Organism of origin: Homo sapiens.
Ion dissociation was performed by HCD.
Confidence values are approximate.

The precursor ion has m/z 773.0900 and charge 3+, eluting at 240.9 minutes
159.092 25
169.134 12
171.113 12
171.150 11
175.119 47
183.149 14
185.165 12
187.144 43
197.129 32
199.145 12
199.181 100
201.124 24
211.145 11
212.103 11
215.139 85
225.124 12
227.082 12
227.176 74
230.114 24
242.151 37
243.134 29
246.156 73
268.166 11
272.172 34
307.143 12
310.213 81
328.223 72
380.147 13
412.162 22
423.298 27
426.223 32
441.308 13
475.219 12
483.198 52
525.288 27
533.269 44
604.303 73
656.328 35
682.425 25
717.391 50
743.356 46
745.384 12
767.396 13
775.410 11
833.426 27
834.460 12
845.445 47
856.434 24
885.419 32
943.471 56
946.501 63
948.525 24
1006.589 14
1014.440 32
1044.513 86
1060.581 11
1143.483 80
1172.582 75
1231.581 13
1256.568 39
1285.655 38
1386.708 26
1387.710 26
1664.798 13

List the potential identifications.
* ILTLLVDYTLQTSLSMVNHR: 0.99

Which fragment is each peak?
175.119: y1; 426.223: y3; 525.288: y4; 656.328: y5; 743.356: y6; 856.434: y7; 943.471: y8; 1044.513: y9; 1172.582: y10; 1285.655: y11; 1386.708: y12; 1664.798: y14; 227.176: b2; 328.223: b3; 441.308: b4; 310.213: b3-H2O; 423.298: b4-H2O; 199.181: a2; 187.144: int LT-CO; 197.129: int LT-H2O; 201.124: int SL; 212.103: int QT-H2O; 215.139: int LT; 230.114: int QT; 242.151: int LQ; 380.147: int DYT; 1387.710: y12+i
Probable second peptide in the scan: FPEDGPELEEILTQLATADAR, 3+, precursor 772.38. Ions: 246.156: y2; 533.269: y5; 604.303: y6; 717.391: y7; 845.445: y8; 1014.440: b9; 1143.483: b10; 1256.568: b11